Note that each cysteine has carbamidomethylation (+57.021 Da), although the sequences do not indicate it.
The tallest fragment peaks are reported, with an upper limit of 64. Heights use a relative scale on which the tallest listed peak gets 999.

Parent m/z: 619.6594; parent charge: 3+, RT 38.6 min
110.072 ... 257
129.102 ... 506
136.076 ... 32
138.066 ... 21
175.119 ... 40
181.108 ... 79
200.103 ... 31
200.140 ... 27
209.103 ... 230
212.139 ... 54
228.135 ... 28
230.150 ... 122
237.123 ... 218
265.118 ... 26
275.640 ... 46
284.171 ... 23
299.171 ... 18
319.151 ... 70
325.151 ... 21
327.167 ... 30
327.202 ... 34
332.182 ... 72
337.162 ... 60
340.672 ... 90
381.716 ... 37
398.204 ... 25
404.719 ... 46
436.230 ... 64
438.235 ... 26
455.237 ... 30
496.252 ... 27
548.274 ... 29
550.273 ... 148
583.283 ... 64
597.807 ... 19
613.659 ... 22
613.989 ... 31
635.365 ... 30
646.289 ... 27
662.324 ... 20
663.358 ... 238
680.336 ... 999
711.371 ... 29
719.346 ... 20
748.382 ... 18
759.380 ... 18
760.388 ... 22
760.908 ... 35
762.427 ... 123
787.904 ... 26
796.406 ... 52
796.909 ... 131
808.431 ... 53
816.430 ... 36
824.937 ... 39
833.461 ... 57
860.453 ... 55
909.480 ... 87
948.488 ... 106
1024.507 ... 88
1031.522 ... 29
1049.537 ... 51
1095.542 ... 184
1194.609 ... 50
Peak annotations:
y1	175.119
y4	496.252
y5	583.283
y6	680.336
y6^2	340.672
y7	808.431
y7^2	404.719
y8	909.480
y9	1024.507
y10	1095.542
y10^2	548.274
y11	1194.609
y11^2	597.807
y13^2	711.371
y14^2	760.908
y15^2	824.937
y16^2	860.453
b2	209.103
b3	337.162
b4	436.230
b5	550.273
b5^2	275.640
b6	663.358
b6^2	332.182
b7	762.427
b7^2	381.716
b8	833.461
b9	948.488
b10	1049.537
y6-18	662.324
b3-18	319.151
b8-17	816.430
b10-18	1031.522
a2	181.108
a6	635.365
prec-18^3	613.659
prec-17^3	613.989
int AQ	200.103
int QV-28	200.140
int TK-18	212.139
int QV	228.135
int TK	230.150
int YT-28	237.123
int YT	265.118
int AQV	299.171
int VNL	327.202
imm. H	110.072
imm. Y	136.076
Match: HAQVNLVADTKPSGYTR (0.99)
Modifications: none
Elemental formula: C80H129N25O26
Theoretical neutral mass: 1855.9541 Da
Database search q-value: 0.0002
Source protein: phosphoserine transaminase (A0A0F7SVW7)
Order not fixed by the main ion series: G14-T16

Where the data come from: The sample was taken from Phaffia rhodozyma. Sample details: strain: CBS 6938; material: cells; time: 12 h culture; extract: K-ε-GG ubiquitin remnant peptide enrichment. Enzymatic digestion was performed using trypsin. For these measurements the instrument was Q Exactive HF-X and fragmentation was done by HCD.